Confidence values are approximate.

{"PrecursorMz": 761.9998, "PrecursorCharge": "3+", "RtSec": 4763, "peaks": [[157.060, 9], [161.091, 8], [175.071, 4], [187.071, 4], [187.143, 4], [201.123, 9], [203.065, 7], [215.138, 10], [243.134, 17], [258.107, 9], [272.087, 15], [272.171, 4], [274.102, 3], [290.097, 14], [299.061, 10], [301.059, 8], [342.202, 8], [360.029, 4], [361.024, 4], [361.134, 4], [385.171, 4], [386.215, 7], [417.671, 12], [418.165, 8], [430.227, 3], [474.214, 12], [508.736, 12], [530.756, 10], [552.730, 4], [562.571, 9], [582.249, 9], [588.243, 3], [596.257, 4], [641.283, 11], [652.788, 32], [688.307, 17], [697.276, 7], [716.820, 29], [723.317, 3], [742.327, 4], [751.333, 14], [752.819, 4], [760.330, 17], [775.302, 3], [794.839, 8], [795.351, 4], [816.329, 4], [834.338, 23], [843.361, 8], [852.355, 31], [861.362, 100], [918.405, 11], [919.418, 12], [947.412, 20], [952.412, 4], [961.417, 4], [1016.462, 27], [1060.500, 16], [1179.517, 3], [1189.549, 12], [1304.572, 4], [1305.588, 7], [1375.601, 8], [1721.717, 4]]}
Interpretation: LSHEDDHILEDAGSSDISSDAA (confident)
Modified residues: none | Precursor error: +0.0 ppm | Share of listed intensity explained: 74% | Bonds covered: 14 of 21 | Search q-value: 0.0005 | From protein: PHD finger protein 3 (PHF3, Q92576) | Residues: 328-349 | Peptide ends: one end was not made by the enzyme
Explained peaks: {"161.091": "y2 +AA", "852.355": "y9", "201.123": "b2 +LS", "582.249": "b5 +HED", "697.276": "b6 +D", "834.338": "b7 +H", "417.671": "b7++", "947.412": "b8 +I", "474.214": "b8++", "1060.500": "b9 +L", "530.756": "b9++", "1189.549": "b10 +E", "1304.572": "b11 +D", "652.788": "b11++", "1375.601": "b12 +A", "688.307": "b12++", "716.820": "b13++ +G", "760.330": "b14++ +S", "1721.717": "b16 +SD", "861.362": "b16++", "961.417": "b18++ +IS", "258.107": "y3-H2O", "816.329": "b7-H2O", "751.333": "b14-H2O++", "794.839": "b15-H2O++", "952.412": "b18-H2O++", "919.418": "a8", "157.060": "internal SS-H2O", "175.071": "internal SS", "187.071": "internal DA", "203.065": "internal SD", "215.138": "internal LE-CO", "243.134": "internal LE", "272.087": "internal SSD-H2O", "274.102": "internal SDA", "290.097": "internal SSD", "361.134": "internal SSDA"}

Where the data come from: Sample origin: Homo sapiens. Sample conditions: strain: HEK293T; material: cells (anti-FLAG immunoprecipitate); time: 48 h after transfection; extract: glycine eluate, trypsin digest. Digestion enzyme: trypsin. The spectra come from Q Exactive, and fragmentation was by HCD.